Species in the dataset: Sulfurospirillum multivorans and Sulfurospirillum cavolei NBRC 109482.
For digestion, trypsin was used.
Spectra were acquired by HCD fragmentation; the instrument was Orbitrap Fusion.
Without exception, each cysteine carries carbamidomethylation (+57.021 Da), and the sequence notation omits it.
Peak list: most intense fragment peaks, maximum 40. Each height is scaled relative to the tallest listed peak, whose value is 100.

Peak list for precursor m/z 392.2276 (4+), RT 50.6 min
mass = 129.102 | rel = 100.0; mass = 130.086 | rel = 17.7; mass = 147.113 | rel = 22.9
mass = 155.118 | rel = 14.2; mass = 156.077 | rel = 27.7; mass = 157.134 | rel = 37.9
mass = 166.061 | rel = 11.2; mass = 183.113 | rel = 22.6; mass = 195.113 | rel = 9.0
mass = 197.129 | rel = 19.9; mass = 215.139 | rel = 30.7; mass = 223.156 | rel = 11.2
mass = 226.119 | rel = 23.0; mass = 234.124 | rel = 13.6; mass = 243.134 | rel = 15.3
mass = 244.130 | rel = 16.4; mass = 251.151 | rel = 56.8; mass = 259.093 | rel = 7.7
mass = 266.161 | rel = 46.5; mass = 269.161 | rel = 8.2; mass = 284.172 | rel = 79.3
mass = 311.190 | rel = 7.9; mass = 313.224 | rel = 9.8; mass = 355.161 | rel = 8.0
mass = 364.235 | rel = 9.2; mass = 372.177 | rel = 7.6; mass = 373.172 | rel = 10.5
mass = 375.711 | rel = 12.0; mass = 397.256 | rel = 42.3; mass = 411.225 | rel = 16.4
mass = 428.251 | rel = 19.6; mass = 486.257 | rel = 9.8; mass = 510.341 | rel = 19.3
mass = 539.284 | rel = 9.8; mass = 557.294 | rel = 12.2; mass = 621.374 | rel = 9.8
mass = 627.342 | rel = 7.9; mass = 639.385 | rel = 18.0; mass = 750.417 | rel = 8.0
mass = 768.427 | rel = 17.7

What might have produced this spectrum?
KAIDKELEELLHK (secure)

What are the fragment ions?
129.102 y(1)-18 | 130.086 y(1)-17 | 147.113 y(1) | 183.113 b(2)-17 | 266.161 y(2)-18 | 284.172 y(2) | 311.190 y(5)-18^2+ | 313.224 b(3) | 355.161 internal DKE-18 | 364.235 internal LLH | 372.177 internal ELE | 373.172 internal DKE | 375.711 y(6)-18^2+ | 397.256 y(3) | 411.225 b(4)-17 | 428.251 b(4) | 486.257 internal IDKE | 510.341 y(4) | 621.374 y(5)-18 | 627.342 y(10)^2+ | 639.385 y(5) | 750.417 y(6)-18 | 768.427 y(6)

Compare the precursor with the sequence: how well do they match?
theoretical_mz=392.2279; error=-0.7 ppm.

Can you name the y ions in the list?
y1, y2, y3, y4, y5, y6 and y10.

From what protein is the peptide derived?
ATP synthase subunit alpha (atpA, A0A2D3W8T3, Sulfurospirillum cavolei), residues 477 to 489 (not unique: other genes encoding it, 1).